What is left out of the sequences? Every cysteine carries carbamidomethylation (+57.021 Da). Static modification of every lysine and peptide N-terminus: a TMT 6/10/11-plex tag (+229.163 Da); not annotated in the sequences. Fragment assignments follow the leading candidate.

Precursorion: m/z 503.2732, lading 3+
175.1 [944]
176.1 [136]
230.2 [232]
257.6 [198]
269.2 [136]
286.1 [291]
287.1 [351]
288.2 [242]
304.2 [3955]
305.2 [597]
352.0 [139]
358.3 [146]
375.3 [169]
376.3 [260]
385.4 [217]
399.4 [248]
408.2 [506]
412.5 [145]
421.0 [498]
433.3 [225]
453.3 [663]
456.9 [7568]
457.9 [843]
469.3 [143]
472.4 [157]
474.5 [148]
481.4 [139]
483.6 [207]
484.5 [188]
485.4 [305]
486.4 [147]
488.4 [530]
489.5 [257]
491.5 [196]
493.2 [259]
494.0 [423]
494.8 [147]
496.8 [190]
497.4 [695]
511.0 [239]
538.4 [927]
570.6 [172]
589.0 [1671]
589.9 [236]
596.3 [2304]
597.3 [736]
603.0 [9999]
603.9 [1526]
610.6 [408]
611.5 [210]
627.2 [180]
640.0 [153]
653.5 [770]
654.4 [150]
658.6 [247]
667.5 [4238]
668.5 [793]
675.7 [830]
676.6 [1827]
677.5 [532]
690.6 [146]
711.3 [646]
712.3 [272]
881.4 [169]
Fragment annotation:
175.1,y1
286.1,y2-18
287.1,y2-17
304.2,y2
399.4,b5^2+
433.3,y3
456.9,b6^2+
538.4,b7^2+
596.3,y4
597.3,y4 M+1
603.0,b8^2+
667.5,b9^2+
711.3,y5
712.3,y5 M+1
Candidate sequences: {"QRLGLDYEER": "99%"}
Modified residues: only the fixed ones; Elemental formula: C62[13C]4H107N18[15N]O21; Calculated mass: 1506.7993 Da; Precursor mass error: -1.0 ppm; Explained intensity: 63%; Bond coverage: 5 of 9; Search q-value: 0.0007; Specificity: one end was not made by the enzyme; Order not shown by the fragments: Q1-L5

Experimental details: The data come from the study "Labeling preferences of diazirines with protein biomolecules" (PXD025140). Species of origin: Homo sapiens. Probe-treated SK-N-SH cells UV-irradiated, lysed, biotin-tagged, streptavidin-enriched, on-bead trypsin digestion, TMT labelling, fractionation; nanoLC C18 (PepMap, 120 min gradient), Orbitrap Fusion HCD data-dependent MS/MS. For digestion, trypsin was used. MS instrument: Orbitrap Fusion | fragmentation: CID. The fragment scans are low resolution (about ±0.5 m/z).